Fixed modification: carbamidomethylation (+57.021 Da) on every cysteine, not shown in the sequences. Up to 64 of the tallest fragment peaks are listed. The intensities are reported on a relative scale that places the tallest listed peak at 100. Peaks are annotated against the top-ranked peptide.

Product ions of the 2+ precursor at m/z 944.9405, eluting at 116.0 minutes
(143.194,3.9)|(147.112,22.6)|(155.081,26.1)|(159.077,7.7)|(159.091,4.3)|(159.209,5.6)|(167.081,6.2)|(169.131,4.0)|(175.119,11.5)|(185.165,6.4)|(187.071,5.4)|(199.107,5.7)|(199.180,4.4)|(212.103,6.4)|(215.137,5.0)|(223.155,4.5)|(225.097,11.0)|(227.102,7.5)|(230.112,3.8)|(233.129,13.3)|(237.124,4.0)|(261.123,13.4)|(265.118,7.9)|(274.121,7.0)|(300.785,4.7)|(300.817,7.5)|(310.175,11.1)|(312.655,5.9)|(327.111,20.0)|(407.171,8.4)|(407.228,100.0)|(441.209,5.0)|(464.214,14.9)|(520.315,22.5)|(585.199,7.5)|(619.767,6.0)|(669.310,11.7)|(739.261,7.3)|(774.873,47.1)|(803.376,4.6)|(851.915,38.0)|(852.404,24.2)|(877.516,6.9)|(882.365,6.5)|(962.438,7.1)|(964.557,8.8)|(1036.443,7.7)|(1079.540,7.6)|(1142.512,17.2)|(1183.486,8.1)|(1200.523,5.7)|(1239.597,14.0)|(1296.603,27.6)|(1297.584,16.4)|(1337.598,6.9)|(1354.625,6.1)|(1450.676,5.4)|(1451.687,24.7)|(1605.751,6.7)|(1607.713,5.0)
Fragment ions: y3 at 407.228 | y13^2+ at 774.873 | y15^2+ at 851.915 | internal-PG at 155.081 | y12 at 1451.687 | y1 at 147.112 | y4 at 520.315 | internal-PGPPD at 464.214 | y10 at 1239.597 | internal-PY at 261.123 | internal-PY-28 at 233.129 | y11-17^2+ at 669.310 | y2 at 310.175 | y8 at 964.557 | a2 at 159.077 | internal-EP at 227.102 | internal-PPDCD at 585.199 | y11-17 at 1337.598 | y7 at 877.516 | y14 at 1605.751 | y11 at 1354.625 | internal-EP-28 at 199.107 | b2 at 187.071 | y14^2+ at 803.376
Call: GEPGPPDCDSPLFLPYK [confident]
Modifications: only the fixed ones | Elemental formula: C86H125N19O27S | Precursor error: -2.6 ppm | Backbone bonds with an ion: 12 of 16 | Source protein: Ribosome-binding protein 1 (Rrbp1, F1M853) | Protein positions: 685-701 | Precursor neutral mass: 1887.866 Da

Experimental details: Organism(s): Rattus norvegicus. Sample conditions: strain: Sprague-Dawley; material: liver; treatment: none (standard diet alone); dose: 0 mg/kg body weight; medium: standard diet; time: 12 weeks. Digest: trypsin. Spectra were recorded on Q Exactive using HCD fragmentation.